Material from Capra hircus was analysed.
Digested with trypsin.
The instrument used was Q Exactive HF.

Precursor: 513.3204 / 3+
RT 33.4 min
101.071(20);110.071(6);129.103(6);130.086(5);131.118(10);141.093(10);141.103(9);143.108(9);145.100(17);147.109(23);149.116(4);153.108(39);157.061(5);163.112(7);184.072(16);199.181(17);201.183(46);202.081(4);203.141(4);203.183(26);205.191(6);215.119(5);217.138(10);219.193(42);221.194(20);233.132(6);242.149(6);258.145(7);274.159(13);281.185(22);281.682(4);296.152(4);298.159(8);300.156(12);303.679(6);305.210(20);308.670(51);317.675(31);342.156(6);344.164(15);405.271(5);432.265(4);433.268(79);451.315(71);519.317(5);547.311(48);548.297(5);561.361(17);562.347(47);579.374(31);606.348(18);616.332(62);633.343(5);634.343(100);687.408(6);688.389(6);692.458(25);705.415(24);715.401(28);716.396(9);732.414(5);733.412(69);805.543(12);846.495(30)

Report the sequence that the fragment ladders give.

Precursor m/z 513.3204, charge 3+, neutral mass 1536.939 Da.

y ladder, starting at 19.018 for water plus a proton, read from the C-terminus:
y1 451.315: +432.297 = K(+304.21)
y2 579.374: +128.059 = Q
y3 692.458: +113.084 = L/I
y4 805.543: +113.085 = L/I
Subtract the last y ion from the whole peptide (MH+): 732.40 = a gap, left open

Reading from the N-terminal end, the b series starts at a proton (1.007):
b1 433.268: +432.261 = Q with the terminal +304.21
b2 547.311: +114.043 = N
b3 634.343: +87.032 = S
b4 733.412: +99.069 = V
b5 846.495: +113.083 = L/I
Remaining mass between the last b ion and MH+ - H2O: 673.44 = a gap, left open

With a calculated mass of 1536.945 Da, [iTRAQ8plex]-QNSVLLQK[iTRAQ8plex] is the matched peptide. Caveat: nothing in these steps tells L from I.

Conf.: 0.99
Ion assignments:
y(1)	451.315
y(2)	579.374
y(3)	692.458
y(4)	805.543
b(1)	433.268
b(2)	547.311
b(3)	634.343
b(4)	733.412
b(5)	846.495
y(2)-H2O	561.361
y(2)-NH3	562.347
b(3)-H2O	616.332
b(4)-H2O	715.401
a(1)	405.271
a(2)	519.317
a(3)	606.348
a(4)	705.415
internal NS-H2O	184.072
internal NS	202.081
internal LQ	242.149
imm. Q	101.071
cleaved tag	305.210